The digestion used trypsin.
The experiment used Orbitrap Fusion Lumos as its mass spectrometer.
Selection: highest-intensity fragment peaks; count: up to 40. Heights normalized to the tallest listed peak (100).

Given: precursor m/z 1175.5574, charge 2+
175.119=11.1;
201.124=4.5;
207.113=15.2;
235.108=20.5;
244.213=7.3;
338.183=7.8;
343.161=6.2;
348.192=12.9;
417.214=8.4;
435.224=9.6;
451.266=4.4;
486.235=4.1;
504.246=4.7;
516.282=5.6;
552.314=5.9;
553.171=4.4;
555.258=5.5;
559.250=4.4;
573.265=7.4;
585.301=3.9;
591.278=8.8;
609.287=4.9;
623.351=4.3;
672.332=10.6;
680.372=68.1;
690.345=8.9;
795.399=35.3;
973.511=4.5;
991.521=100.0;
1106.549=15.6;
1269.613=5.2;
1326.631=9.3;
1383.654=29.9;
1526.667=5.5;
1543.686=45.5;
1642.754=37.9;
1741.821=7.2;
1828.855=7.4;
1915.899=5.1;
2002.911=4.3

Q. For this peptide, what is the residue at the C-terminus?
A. R, that is, arginine.

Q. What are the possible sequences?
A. SFLSSSVVC(+57.02)GGYDPVN(+0.98)GATLYR
Reliability: 0.99
Other candidates: none in contention

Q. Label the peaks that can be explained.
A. 175.12 = y1; 201.12 = internal-LS; 207.11 = a2; 235.11 = b2; 338.18 = y2; 343.16 = internal-VN(+0.98)GA; 348.19 = b3; 417.21 = b4-H2O; 435.22 = b4; 451.27 = y3; 504.25 = b5-H2O; 552.31 = y4; 591.28 = b6-H2O; 609.29 = b6; 623.35 = y5; 680.37 = y6; 690.35 = b7-H2O; 795.40 = y7; 973.51 = y9-H2O; 991.52 = y9; 1106.55 = y10; 1269.61 = y11; 1326.63 = y12; 1383.65 = y13; 1526.67 = y14-NH3; 1543.69 = y14; 1642.75 = y15; 1741.82 = y16; 1828.86 = y17; 1915.90 = y18; 2002.91 = y19

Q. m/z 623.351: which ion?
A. That peak, m/z 623.351, is y5: the last 5 residues (ATLYR), charge 1+.

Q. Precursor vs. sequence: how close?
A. Error in ppm: +2.4 (calculated m/z 1175.5546).